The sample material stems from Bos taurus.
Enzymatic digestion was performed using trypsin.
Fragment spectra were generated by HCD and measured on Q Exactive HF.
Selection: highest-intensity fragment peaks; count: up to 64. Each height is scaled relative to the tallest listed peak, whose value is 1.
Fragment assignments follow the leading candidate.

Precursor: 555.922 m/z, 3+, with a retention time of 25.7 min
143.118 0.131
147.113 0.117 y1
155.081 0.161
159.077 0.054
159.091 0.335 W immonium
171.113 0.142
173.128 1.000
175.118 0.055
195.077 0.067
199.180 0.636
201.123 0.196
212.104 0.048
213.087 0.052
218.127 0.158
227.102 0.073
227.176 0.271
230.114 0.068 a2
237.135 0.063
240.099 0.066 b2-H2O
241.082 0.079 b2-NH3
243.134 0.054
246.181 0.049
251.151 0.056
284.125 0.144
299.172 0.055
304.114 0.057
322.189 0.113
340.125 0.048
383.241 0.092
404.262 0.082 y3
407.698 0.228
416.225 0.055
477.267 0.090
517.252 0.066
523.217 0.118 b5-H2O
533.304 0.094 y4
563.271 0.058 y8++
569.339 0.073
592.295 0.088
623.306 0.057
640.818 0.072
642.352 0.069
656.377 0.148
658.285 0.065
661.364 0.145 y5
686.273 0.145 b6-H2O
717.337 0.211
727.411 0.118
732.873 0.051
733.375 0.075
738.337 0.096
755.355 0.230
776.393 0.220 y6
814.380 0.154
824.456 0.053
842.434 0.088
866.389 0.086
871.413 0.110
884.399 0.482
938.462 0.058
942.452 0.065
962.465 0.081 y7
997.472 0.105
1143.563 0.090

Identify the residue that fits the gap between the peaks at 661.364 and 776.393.
The spacing of 115.029 matches aspartate (D), whose residue mass is 115.027.

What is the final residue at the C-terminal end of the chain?
Lysine, symbol K.

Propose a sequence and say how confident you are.
QEGPEYWDQETRK - 99%
Another precursor seems to contribute: TVAIHSDVDASSVHVK, 3+, precursor 555.63. Ions: b2 = 201.123, y2 = 246.181, y3 = 383.241, y5 = 569.339, y6 = 656.377, y7 = 727.411, y8 = 842.434, b9 = 938.462, y11 = 1143.563